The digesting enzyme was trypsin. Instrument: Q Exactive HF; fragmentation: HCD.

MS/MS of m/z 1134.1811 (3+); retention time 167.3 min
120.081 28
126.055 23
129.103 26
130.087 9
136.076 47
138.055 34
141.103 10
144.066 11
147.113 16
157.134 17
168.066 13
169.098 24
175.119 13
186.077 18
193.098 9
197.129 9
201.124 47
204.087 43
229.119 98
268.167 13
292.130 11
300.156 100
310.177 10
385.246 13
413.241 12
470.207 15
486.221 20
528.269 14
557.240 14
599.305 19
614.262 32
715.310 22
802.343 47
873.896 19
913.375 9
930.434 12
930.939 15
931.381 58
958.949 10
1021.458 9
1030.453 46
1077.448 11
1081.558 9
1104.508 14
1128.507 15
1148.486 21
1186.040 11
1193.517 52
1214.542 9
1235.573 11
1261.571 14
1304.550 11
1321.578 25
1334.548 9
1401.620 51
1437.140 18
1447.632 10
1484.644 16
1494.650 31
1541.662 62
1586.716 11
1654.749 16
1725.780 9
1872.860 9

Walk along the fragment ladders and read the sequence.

The precursor appears at m/z 1134.1811 with charge 3+; its neutral mass is 3399.521 Da.

For the y series, read from the C-terminus and start from water plus a proton (19.018):
y1 147.113: +128.095 = K
y2 310.177: +163.064 = Y
y3 470.207: +160.030 = C(+57.02)
y4 557.240: +87.033 = S
y5 614.262: +57.022 = G
y6 715.310: +101.048 = T
y7 802.343: +87.033 = S
y8 931.381: +129.038 = E
y9 1030.453: +99.072 = V
y10 1193.517: +163.064 = Y
y11 1321.578: +128.061 = Q
y12 1484.644: +163.066 = Y
y13 1541.662: +57.018 = G
y14 1654.749: +113.087 = L/I
y15 1725.780: +71.031 = A
y16 1872.860: +147.080 = F
End of the y ladder to MH+: 1527.67 = an unassigned stretch

Starting from a proton (1.007), the b series reads from the N-terminus:
b2 229.119: +228.112 = a gap that may be D + L/I, or E + V, or M + P (this step gives no order)
b3 300.156: +71.037 = A
b4 413.241: +113.085 = L/I
b5 528.269: +115.028 = D
b6 599.305: +71.036 = A

b 599.305 plus y 1872.860 differs from the neutral mass plus two protons by 929.37 = an unassigned stretch

Partial sequence: [228.112 Da]ALDA[929.37 Da]FALGYQYVESTGSC(cam)YK. I and L are not distinguished.

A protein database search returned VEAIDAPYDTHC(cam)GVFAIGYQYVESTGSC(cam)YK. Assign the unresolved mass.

228.112 Da is VE, whose residues add up to 228.111.
929.37 Da is PYDTHC(cam)GV, whose residues add up to 929.370.
Whole peptide: calculated 3399.506 Da, measured 3399.521.

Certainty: very high, 99%
What each peak is:
* 120.08 = imm(F)
* 129.10 = y1-H2O
* 130.09 = y1-NH3
* 136.08 = imm(Y)
* 141.10 = internal AP-CO
* 147.11 = y1
* 169.10 = internal AP
* 201.12 = a2
* 229.12 = b2
* 292.13 = internal YQ
* 300.16 = b3
* 310.18 = y2
* 385.25 = a4
* 413.24 = b4
* 470.21 = y3
* 528.27 = b5
* 557.24 = y4
* 599.31 = b6
* 614.26 = y5
* 715.31 = y6
* 802.34 = y7
* 873.90 = b16++
* 913.38 = y8-H2O
* 930.43 = b17++
* 930.94 = b17++ 13C
* 931.38 = y8
* 958.95 = b18++
* 1030.45 = y9
* 1104.51 = b20++
* 1128.51 = prec-NH3+++
* 1186.04 = b21++
* 1193.52 = y10
* 1235.57 = b22++
* 1304.55 = y11-NH3
* 1321.58 = y11
* 1401.62 = y24++
* 1437.14 = y25++
* 1484.64 = y12
* 1494.65 = y26++
* 1541.66 = y13
* 1586.72 = y28++
* 1654.75 = y14
* 1725.78 = y15
* 1872.86 = y16